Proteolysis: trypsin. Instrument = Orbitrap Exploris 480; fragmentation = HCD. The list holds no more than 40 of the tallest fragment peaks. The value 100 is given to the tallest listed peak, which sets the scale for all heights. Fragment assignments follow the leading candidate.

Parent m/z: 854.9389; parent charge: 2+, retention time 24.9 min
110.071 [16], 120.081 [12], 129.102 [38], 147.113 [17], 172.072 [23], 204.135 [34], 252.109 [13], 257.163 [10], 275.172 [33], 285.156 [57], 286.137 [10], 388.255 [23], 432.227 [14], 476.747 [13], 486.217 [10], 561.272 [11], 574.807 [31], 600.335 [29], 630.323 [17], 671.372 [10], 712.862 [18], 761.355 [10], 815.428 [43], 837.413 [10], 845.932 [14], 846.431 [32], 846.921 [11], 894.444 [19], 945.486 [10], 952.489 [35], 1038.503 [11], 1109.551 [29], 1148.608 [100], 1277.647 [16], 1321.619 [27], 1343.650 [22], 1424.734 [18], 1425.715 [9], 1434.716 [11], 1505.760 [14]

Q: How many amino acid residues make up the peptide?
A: It contains 17 residues.

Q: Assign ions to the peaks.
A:
147.113 y(1) +K
204.135 y(2) +G
275.172 y(3) +A
388.255 y(4) +I
600.335 y(6) +PD
671.372 y(7) +A
815.428 y(9) +GS
952.489 y(10) +H
476.747 y(10)++
1148.608 y(12) +PV
574.807 y(12)++
1277.647 y(13) +E
1424.734 y(14) +F
712.862 y(14)++
172.072 b(2) +NG
285.156 b(3) +L
432.227 b(4) +F
561.272 b(5) +E
894.444 b(8) +PVH
1038.503 b(10) +GS
1109.551 b(11) +A
1321.619 b(13) +PD
1434.716 b(14) +I
1505.760 b(15) +A
129.102 y(1)-H2O
630.323 y(13)-H2O++
257.163 a(3)
845.932 precursor-H2O++
846.431 precursor-NH3++
110.071 imm. H
120.081 imm. F

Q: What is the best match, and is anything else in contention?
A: NGLFEPVHGSAPDIAGK - 99%

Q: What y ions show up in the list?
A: y1, y2, y3, y4, y6, y7, y9, y10, y12, y13 and y14.